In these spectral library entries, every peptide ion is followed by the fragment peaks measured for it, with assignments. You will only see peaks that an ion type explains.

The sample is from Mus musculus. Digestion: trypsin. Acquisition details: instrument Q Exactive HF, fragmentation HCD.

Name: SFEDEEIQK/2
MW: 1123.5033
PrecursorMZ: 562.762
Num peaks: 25
120.081 38 F immonium
129.103 25 y1-H2O
130.087 9 y1-NH3
147.113 10 y1
207.113 100 a2
217.082 2 internal ED-CO
227.066 5 internal ED-H2O
235.108 8 b2
241.082 7 internal EE-H2O
242.150 5 internal IQ
245.077 8 internal ED
257.161 9 y2-H2O
258.145 27 y2-NH3
259.093 7 internal EE
275.172 10 y2
356.109 6 internal EDE-H2O
374.119 13 internal EDE
388.256 6 y3
487.204 2 internal DEEI
503.163 8 internal EDEE
517.299 5 y4
646.342 6 y5
761.369 7 y6
872.401 4 y7-H2O
890.411 11 y7
How sure: high

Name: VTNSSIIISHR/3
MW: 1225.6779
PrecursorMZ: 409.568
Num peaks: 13
110.072 35 H immonium
158.093 25 y1-NH3
173.129 46 a2
175.119 98 y1
183.113 20 b2-H2O
201.124 41 b2
312.178 18 y2
399.211 71 y3
512.295 100 y4
625.379 89 y5
738.463 26 y6
825.495 27 y7
912.528 27 y8
How sure: high

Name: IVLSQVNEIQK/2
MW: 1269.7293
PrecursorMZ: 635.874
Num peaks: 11
129.103 100 y1-H2O
130.087 28 y1-NH3
147.113 29 y1
185.165 19 a2
213.160 10 b2
258.145 8 y2-NH3
631.342 4 y5
730.411 3 y6
865.480 8 b8-H2O
945.502 5 y8
1058.586 5 y9
How sure: high